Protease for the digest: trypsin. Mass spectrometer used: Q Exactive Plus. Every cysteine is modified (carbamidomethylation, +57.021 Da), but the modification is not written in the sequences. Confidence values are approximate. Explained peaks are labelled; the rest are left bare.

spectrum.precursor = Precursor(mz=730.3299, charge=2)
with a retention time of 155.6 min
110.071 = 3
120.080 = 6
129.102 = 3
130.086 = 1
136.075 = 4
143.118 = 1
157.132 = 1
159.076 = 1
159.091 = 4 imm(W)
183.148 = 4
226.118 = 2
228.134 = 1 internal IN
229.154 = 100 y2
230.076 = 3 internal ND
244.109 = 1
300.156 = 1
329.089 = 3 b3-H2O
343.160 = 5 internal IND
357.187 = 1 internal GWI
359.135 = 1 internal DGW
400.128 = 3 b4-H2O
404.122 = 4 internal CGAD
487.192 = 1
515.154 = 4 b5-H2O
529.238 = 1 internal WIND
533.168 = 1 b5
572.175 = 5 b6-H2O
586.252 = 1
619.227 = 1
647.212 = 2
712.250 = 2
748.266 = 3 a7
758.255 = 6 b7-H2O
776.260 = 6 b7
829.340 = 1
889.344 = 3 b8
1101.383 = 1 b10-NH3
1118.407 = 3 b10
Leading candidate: ECGADGWINDIPL, probability 90%
Elemental formula: C63H94N16O22S | Theoretical neutral mass: 1458.6449 Da | Mass error: +0.2 ppm | Intensity explained: 81% | Bonds covered: 5 of 12 | Measured neutral mass: 1458.645 Da | Peptide ends: one end was not made by the enzyme | Order taken from the database: E1-D5, G6-W7, N9-D10, P12-L13